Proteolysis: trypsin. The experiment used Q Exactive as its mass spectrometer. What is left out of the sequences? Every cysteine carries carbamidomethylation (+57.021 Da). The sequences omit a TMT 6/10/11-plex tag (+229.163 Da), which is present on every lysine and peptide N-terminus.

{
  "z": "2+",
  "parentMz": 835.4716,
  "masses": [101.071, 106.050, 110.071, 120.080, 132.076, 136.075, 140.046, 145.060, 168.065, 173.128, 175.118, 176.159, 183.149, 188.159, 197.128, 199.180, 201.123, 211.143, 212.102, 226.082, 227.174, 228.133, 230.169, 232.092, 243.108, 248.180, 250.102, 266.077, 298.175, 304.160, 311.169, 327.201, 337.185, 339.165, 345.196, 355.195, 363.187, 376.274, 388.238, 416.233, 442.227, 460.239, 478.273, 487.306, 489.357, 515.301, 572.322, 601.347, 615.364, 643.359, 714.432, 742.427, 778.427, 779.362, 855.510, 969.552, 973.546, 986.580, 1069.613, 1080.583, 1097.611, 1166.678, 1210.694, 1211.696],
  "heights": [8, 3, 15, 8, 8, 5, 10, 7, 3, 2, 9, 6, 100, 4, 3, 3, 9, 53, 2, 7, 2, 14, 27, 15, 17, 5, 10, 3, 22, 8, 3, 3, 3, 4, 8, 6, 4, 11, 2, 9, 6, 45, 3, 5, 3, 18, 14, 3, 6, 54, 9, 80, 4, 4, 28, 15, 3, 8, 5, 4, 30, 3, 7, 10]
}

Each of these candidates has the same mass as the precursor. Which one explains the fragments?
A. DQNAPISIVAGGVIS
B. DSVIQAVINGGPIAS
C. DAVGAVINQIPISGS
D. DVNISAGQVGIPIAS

Pick C, DAVGAVINQIPISGS. The matched b and y ions number 2 for A, 2 for B, 14 for C and 2 for D.

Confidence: confident
Matched peaks:
101.071,Q immonium
106.050,y1
145.060,y2-H2O
173.128,internal IS-CO
183.149,internal IP-CO
201.123,internal IS
211.143,internal IP
228.133,internal IN
230.169,cleaved tag
232.092,y3-H2O
243.108,internal NQ
250.102,y3
298.175,internal PIS
327.201,internal VIN
345.196,b1
355.195,internal PISG
363.187,y4
388.238,a2
416.233,b2
442.227,y5-H2O
460.239,y5
487.306,a3
515.301,b3
572.322,b4
615.364,a5
643.359,b5
714.432,a6
742.427,b6
855.510,b7
969.552,b8
1069.613,a9
1080.583,b9-NH3
1097.611,b9
1210.694,b10